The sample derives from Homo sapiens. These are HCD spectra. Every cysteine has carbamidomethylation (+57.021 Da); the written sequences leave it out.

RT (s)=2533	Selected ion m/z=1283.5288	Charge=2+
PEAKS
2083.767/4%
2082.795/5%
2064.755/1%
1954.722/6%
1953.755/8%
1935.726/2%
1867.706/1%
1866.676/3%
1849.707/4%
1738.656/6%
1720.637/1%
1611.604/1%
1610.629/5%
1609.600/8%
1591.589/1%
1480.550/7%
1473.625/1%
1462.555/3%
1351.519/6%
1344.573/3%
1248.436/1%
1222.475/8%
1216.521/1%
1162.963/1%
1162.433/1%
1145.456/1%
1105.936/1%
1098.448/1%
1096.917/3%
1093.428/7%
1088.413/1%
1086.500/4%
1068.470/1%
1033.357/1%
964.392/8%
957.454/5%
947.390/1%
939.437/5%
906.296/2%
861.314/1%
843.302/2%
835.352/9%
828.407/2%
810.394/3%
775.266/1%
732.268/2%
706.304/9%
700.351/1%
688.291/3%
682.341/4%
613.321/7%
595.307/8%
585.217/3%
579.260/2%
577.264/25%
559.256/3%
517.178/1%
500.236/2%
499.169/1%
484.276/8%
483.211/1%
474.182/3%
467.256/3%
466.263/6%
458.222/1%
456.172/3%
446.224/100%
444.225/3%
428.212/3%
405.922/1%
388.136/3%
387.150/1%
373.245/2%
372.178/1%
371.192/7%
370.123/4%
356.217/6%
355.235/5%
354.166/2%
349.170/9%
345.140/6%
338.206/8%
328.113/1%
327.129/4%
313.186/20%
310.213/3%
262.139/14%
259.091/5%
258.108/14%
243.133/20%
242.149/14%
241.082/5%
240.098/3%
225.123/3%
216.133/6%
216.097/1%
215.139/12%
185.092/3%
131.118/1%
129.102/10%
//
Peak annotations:
446.224	y4
577.264	y5
313.186	internal PSK
243.133	b2
242.149	internal LQ
258.108	internal QE
262.139	y2
215.139	a2
706.304	y6
835.352	y7
349.170	y3
338.206	b3-H2O
1222.475	y10
484.276	b4
1609.600	y13
964.392	y8
595.307	b5-H2O
1953.755	y16
1093.428	y9
613.321	b5
1480.550	y12
371.192	internal LQE
1738.656	y14
356.217	b3
345.140	internal QES
216.133	internal SK
1351.519	y11
466.263	b4-H2O
355.235	internal LLQ
957.454	b8
2082.795	y17
939.437	b8-H2O
241.082	internal EE-H2O
259.091	internal EE
370.123	internal EEE-H2O
327.129	internal QES-H2O
682.341	b6-H2O
1849.707	y15-NH3
1086.500	b9
388.136	internal EEE
1096.917	y18-H2O²⁺
225.123	b2-H2O
428.212	y4-H2O
444.225	internal MPSK
467.256	b4-NH3
1344.573	b11
1866.676	y15
559.256	y5-H2O
240.098	internal QE-H2O
810.394	b7-H2O
185.092	internal PS
474.182	internal ESQE
688.291	y6-H2O
1462.555	y12-H2O
828.407	b7
732.268	y12-NH3²⁺
1935.726	y16-H2O
700.351	b6
458.222	internal LQES
861.314	y14-NH3²⁺
2064.755	y17-H2O
517.178	internal EEEE
1105.936	y18²⁺
1591.589	y13-H2O
216.097	internal SQ
1720.637	y14-H2O
387.150	internal QEE
1068.470	b9-H2O
1473.625	b12
Best candidate: ELLQESQEEEEEEEEEMPSKD [secure]
PTMs: none; Molecular formula: C103H160N24O50S; Cleavages seen: 18 of 20; Protein: Prolyl 3-hydroxylase 3 (P3H3, Q8IVL6); Observed mass: 2565.043 Da; Stretches of unproven order: E1-L2, K20-D21